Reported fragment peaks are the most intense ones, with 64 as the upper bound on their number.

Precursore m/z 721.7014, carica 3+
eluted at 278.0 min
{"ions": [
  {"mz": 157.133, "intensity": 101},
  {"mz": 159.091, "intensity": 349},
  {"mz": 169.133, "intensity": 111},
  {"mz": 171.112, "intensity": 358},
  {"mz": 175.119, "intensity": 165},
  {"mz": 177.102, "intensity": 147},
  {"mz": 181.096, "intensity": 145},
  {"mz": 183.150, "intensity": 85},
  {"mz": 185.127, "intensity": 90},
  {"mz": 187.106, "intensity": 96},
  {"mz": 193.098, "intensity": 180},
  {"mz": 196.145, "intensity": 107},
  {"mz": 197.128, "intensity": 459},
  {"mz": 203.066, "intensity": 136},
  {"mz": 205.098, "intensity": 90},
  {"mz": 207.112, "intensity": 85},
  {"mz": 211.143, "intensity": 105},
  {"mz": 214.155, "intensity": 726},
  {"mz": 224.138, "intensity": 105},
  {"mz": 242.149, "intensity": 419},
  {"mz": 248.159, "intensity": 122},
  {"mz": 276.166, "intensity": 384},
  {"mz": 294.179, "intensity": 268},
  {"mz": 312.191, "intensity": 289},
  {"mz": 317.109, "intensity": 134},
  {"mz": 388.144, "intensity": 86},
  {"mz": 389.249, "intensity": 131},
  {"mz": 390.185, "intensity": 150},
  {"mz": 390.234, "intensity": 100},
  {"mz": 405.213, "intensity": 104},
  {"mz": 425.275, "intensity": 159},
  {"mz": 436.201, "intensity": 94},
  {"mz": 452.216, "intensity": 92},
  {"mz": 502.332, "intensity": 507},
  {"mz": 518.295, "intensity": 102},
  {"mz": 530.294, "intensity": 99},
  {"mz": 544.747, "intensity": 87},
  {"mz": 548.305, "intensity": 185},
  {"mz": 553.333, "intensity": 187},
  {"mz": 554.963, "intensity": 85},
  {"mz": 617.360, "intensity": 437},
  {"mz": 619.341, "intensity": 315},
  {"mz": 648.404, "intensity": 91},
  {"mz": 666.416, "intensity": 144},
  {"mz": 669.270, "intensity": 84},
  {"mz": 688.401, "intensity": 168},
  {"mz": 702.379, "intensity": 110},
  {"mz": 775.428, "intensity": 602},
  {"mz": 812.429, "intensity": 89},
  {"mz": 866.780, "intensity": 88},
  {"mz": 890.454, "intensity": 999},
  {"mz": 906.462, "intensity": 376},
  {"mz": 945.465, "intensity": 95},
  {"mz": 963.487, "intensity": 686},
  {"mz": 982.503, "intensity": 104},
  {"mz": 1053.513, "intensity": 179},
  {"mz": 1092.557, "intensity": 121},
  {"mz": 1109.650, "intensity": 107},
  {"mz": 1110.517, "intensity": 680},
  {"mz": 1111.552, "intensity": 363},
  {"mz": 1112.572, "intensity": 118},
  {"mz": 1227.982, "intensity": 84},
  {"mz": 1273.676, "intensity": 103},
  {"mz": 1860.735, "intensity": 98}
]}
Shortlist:
#1 QLPTIISDNAGYDSADLITR: near certain, 99%
PTMs: none
Formula: C93H151N25O34
Calculated monoisotopic mass: 2162.0855 Da
Intensity explained: 49%
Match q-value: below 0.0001
From protein: T-complex protein 1 subunit beta (TRIADDRAFT_61824, B3SC24)
Position in protein: 476-495
Neutral mass: 2162.082 Da
Order not fixed by the main ion series: Q1-L2, P3-I5, S7-G11
Peak assignments:
175.119: y1
276.166: y2
389.249: y3
502.332: y4
617.360: y5
688.401: y6
775.428: y7
890.454: y8
1053.513: y9
242.149: b2
553.333: b5
666.416: b6
224.138: b2-H2O
648.404: b6-H2O
1092.557: b11-H2O
214.155: a2
183.150: LP-CO internal
203.066: SD internal
211.143: LP internal
294.179: LPT-H2O internal
312.191: LPT internal
317.109: SDN internal
388.144: SDNA internal
425.275: LPTI internal

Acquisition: Material from Trichoplax sp. H2 was analysed. Recorded for this sample: material: whole animals. The protease here was trypsin. Instrument: Q Exactive, HCD.